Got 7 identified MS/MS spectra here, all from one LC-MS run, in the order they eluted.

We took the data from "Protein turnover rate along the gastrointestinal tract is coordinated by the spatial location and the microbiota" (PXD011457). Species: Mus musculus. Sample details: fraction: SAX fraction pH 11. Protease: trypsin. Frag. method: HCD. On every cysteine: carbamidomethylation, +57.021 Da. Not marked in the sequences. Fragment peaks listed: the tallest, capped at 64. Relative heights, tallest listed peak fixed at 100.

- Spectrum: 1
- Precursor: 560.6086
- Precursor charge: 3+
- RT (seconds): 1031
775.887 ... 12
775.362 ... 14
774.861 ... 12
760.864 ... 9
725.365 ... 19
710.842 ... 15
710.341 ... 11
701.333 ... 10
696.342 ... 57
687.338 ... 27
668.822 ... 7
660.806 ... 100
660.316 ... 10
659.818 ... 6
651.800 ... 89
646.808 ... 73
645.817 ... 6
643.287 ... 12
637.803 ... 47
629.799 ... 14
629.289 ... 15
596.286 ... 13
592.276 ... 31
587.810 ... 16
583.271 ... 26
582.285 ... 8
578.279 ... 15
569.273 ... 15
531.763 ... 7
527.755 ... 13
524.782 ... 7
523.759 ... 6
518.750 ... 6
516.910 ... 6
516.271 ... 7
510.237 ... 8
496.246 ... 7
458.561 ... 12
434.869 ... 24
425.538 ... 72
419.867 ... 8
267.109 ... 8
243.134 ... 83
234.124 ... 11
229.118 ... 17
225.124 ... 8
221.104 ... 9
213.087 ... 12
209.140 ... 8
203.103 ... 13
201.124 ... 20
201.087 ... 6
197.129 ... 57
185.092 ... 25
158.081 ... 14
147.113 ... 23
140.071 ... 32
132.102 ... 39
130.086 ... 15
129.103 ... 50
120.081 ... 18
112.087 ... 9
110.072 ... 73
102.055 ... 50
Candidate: ETAERSSHREHVEL
Confidence in the match: firm
Error: +1.0 ppm
Backbone bonds with an ion: 7 of 13
Protein: Liver carboxylesterase 1 (Ces1, Q8VCC2)
Identified fragments: y1 +L = 132.10, y12 2+ = 725.37, y13 2+ +T = 775.89, b9 2+ = 527.76, b10 2+ +E = 592.28, b11 2+ +H = 660.81, b12 2+ +V = 710.34, b13 2+ +E = 774.86, y2-H2O = 243.13, b2-H2O = 213.09, b5-H2O = 569.27, b9-H2O 2+ = 518.75, b10-H2O 2+ = 583.27, b11-H2O 2+ = 651.80, b12-H2O 2+ = 701.33, a1 = 102.06, a2 = 203.10, internal-AE = 201.09, internal-VE-CO = 201.12, internal-VE = 229.12, internal-EH = 267.11, imm. H = 110.07, imm. R-NH3 = 112.09, b12 2+ 13C = 710.84, b13 2+ 13C = 775.36

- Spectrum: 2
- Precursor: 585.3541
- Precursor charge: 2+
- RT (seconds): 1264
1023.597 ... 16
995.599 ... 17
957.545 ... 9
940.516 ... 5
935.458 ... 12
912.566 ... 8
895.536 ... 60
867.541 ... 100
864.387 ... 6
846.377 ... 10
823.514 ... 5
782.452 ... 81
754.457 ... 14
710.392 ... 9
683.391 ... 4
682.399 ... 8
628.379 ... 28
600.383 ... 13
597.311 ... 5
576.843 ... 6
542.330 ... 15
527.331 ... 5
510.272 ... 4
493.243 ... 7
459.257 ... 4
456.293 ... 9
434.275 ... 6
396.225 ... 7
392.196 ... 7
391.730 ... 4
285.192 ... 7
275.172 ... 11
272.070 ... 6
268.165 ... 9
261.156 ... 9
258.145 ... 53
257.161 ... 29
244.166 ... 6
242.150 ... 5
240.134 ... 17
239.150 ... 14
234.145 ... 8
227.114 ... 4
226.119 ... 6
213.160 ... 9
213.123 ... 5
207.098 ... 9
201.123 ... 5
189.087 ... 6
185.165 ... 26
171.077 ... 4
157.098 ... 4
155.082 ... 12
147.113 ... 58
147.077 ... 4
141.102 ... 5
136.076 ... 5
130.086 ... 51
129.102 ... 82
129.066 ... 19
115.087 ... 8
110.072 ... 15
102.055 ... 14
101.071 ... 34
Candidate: IVSRATPGLQK
Confidence in the match: firm
Error: +0.7 ppm
Backbone bonds with an ion: 7 of 10
Protein: Nuclear pore complex protein Nup107 (Nup107, Q8BH74)
Identified fragments: y1 +K = 147.11, y2 +Q = 275.17, y5 +PGL = 542.33, y9 = 957.55, b2 +IV = 213.16, b4 +SR = 456.29, b5 +A = 527.33, b6 +T = 628.38, b8 +PG = 782.45, b8 2+ = 391.73, b9 +L = 895.54, b10 +Q = 1023.60, y1-H2O = 129.10, y1-NH3 = 130.09, y2-H2O = 257.16, y2-NH3 = 258.15, y9-NH3 = 940.52, a2 = 185.17, a6 = 600.38, a8 = 754.46, a9 = 867.54, a10 = 995.60, precursor-NH3 2+ = 576.84, internal-PG = 155.08, internal-LQ = 242.15, internal-PGL = 268.17, internal-PGLQ = 396.23, imm. Q = 101.07

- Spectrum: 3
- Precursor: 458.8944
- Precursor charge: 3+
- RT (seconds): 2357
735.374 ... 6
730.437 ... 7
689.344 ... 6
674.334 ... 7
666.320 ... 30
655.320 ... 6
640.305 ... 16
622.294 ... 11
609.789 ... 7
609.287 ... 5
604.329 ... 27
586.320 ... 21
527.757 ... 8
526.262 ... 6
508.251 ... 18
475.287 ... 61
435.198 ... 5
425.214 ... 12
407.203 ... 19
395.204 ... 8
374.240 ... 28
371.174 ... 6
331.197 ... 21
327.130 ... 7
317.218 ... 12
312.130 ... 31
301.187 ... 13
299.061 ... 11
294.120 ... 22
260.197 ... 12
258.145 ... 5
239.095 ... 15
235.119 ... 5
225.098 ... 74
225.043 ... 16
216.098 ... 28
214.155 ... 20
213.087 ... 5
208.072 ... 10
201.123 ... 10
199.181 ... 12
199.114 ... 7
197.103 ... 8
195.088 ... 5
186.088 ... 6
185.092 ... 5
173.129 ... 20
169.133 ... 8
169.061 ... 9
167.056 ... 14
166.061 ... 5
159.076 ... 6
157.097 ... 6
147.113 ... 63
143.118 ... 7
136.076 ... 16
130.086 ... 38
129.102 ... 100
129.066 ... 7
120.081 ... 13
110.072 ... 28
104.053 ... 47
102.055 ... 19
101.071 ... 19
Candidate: SHSITNMETGGLK
Confidence in the match: firm
Error: +0.3 ppm
Backbone bonds with an ion: 11 of 12
Protein: Erbin (Erbin, Q80TH2)
Identified fragments: y1 +K = 147.11, y2 +L = 260.20, y3 +G = 317.22, y4 +G = 374.24, y5 +T = 475.29, y6 +E = 604.33, y7 +M = 735.37, b2 +SH = 225.10, b3 +S = 312.13, b4 +I = 425.21, b5 +T = 526.26, b6 +N = 640.31, y1-H2O = 129.10, y1-NH3 = 130.09, y6-H2O = 586.32, b3-H2O = 294.12, b4-H2O = 407.20, b5-H2O = 508.25, b6-H2O = 622.29, a2 = 197.10, internal-TG = 159.08, internal-SI-CO = 173.13, internal-SI = 201.12, internal-TN = 216.10, imm. E = 102.06, imm. M = 104.05, imm. H = 110.07

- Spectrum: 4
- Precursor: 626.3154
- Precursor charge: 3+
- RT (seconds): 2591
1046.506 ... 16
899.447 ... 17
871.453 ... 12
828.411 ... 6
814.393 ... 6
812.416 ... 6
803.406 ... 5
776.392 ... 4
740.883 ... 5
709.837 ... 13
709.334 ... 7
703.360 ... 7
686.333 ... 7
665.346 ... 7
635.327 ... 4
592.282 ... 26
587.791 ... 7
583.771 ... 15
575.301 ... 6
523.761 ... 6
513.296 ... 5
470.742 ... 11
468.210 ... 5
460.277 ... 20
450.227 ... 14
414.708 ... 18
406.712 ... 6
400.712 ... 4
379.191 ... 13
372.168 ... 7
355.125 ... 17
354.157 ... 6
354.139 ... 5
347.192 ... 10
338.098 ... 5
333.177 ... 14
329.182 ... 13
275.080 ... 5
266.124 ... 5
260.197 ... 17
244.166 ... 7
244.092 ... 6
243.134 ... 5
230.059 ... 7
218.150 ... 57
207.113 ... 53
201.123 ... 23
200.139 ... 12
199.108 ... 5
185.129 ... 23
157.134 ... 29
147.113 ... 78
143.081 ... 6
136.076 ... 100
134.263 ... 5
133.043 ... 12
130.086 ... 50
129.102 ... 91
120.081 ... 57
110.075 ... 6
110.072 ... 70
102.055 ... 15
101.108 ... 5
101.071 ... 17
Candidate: AYHQRTAAFQQDLEAK
Confidence in the match: firm
Error: +0.9 ppm
Backbone bonds with an ion: 11 of 15
Protein: Coiled-coil domain-containing protein 127 (Ccdc127, Q3TC33)
Identified fragments: y1 +K = 147.11, y2 +A = 218.15, y3 +E = 347.19, y4 +L = 460.28, y5 +D = 575.30, y6 +Q = 703.36, b3 +AYH = 372.17, b6 2+ +QRT = 379.19, b7 +A = 828.41, b7 2+ = 414.71, b8 +A = 899.45, b8 2+ = 450.23, b9 +F = 1046.51, b9 2+ = 523.76, b10 2+ +Q = 587.79, b12 2+ +QD = 709.33, y1-H2O = 129.10, y1-NH3 = 130.09, y2-H2O = 200.14, y2-NH3 = 201.12, y3-H2O = 329.18, y6-NH3 = 686.33, y7-NH3 = 814.39, b3-H2O = 354.16, a2 = 207.11, a8 = 871.45, internal-AA = 143.08, internal-LE = 243.13, internal-QD = 244.09, internal-HQ = 266.12, imm. Q = 101.07, imm. K = 101.11, imm. E = 102.06, imm. H = 110.07, imm. F = 120.08, imm. Y = 136.08

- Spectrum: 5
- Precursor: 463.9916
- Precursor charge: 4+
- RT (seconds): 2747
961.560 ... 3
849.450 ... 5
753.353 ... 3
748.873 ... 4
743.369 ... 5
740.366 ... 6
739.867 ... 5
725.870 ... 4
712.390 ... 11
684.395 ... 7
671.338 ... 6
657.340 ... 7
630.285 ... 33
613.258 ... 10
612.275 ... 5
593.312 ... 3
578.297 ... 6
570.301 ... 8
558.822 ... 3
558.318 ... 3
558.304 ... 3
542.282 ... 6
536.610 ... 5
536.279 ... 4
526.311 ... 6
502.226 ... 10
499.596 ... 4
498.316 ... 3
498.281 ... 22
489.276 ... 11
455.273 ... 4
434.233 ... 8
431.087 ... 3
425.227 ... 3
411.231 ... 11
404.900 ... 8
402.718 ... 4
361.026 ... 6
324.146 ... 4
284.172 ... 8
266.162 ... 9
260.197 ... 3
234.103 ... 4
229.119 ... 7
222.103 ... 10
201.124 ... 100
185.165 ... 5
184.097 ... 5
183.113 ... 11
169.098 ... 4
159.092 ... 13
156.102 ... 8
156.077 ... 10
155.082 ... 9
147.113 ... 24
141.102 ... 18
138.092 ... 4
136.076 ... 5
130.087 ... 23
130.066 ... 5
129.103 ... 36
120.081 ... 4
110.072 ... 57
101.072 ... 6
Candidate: DLQTREDIRNAAWHK
Confidence in the match: good
Error: +1.8 ppm
Backbone bonds with an ion: 6 of 14
Protein: Protein NipSnap homolog 2 (Nipsnap2, O55126)
Identified fragments: y1 +K = 147.11, y2 +H = 284.17, y8 2+ = 498.28, y12 3+ = 499.60, y13 3+ +Q = 542.28, b2 +DL = 229.12, b6 = 743.37, y1-H2O = 129.10, y1-NH3 = 130.09, y2-H2O = 266.16, a2 = 201.12, internal-WH = 324.15, internal-IRNA = 455.27, internal-TRED = 502.23, imm. Q = 101.07, imm. H = 110.07, imm. W = 159.09

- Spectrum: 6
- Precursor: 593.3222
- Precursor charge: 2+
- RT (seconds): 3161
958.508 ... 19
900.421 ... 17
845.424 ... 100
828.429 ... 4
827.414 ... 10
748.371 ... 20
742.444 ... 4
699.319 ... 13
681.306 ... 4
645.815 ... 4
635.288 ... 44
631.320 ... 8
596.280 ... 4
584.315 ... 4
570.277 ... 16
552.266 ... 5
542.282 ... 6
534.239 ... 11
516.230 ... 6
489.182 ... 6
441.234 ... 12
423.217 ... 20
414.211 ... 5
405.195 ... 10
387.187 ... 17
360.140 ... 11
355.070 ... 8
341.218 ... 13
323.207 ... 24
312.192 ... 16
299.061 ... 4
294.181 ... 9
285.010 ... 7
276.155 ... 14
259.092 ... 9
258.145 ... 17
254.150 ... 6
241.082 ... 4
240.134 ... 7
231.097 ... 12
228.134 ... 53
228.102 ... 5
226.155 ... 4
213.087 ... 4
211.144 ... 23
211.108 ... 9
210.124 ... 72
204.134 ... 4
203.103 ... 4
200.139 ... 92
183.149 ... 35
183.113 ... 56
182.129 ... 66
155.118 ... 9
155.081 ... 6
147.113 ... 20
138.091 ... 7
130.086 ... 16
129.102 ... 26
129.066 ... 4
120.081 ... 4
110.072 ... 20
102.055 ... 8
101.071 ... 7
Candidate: QVIPLTEEEK
Confidence in the match: firm
Error: +0.8 ppm
Backbone bonds with an ion: 8 of 9
Protein: Acyl-coenzyme A thioesterase 11 (Acot11, Q8VHQ9)
Identified fragments: y1 +K = 147.11, y2 +E = 276.16, y3 +E = 405.20, y4 +E = 534.24, y5 +T = 635.29, y6 +L = 748.37, y7 +P = 845.42, y7 2+ = 423.22, y8 +I = 958.51, b2 +QV = 228.13, b3 +I = 341.22, y1-H2O = 129.10, y1-NH3 = 130.09, y2-H2O = 258.15, y3-H2O = 387.19, y4-H2O = 516.23, y7-H2O = 827.41, y7-H2O 2+ = 414.21, b2-H2O = 210.12, b2-NH3 = 211.11, b3-H2O = 323.21, a1 = 101.07, a2 = 200.14, precursor-H2O 2+ = 584.32, internal-IP-CO = 183.15, internal-TE-CO = 203.10, internal-IP = 211.14, internal-TE-H2O = 213.09, internal-TE = 231.10, internal-EE-H2O = 241.08, internal-EE = 259.09, internal-PLT-H2O = 294.18, internal-PLT = 312.19, internal-TEE = 360.14, internal-PLTE = 441.23, internal-TEEE = 489.18, internal-PLTEE = 570.28, internal-PLTEEE = 699.32, imm. E = 102.06

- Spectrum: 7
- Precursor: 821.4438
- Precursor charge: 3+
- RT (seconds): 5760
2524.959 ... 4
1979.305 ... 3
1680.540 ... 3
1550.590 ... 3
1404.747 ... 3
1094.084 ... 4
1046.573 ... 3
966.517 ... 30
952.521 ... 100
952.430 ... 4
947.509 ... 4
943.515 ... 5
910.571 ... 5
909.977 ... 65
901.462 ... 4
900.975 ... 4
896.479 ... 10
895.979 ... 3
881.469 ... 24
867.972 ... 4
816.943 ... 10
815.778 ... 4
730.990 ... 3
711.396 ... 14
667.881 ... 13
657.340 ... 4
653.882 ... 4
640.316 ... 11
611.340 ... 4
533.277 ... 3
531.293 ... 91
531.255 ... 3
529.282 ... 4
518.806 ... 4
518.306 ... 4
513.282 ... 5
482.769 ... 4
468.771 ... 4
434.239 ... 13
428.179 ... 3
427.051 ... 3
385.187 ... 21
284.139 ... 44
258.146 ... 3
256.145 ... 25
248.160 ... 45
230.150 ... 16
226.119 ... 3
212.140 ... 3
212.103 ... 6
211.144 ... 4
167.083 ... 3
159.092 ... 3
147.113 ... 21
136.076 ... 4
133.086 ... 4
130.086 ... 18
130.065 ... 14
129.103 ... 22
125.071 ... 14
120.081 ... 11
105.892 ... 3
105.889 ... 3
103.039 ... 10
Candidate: (+42.01)-SRSRQPPLVTGISPNEGIPWTK
Confidence in the match: firm
Error: +0.7 ppm
Backbone bonds with an ion: 13 of 21
Identified fragments: y1 +K = 147.11, y2 +T = 248.16, y3 +W = 434.24, y4 +P = 531.29, b4 = 529.28, b5 +Q = 657.34, b8 2+ +PPL = 482.77, b11 2+ +VTG = 611.34, b12 2+ +I = 667.88, b13 2+ +S = 711.40, b15 2+ +PN = 816.94, b16 2+ +E = 881.47, b17 2+ +G = 909.98, b18 2+ +I = 966.52, y1-H2O = 129.10, y1-NH3 = 130.09, y2-H2O = 230.15, y4-H2O = 513.28, b5-NH3 = 640.32, b8-NH3 = 947.51, b9-NH3 = 1046.57, b13-NH3 = 1404.75, b17-H2O 2+ = 900.98, b17-NH3 2+ = 901.46, internal-PL = 211.14, internal-PN = 212.10, internal-QP = 226.12, internal-PW-CO = 256.15, internal-VTG = 258.15, internal-PW = 284.14, internal-PWT = 385.19, internal-SPNE = 428.18, imm. W = 159.09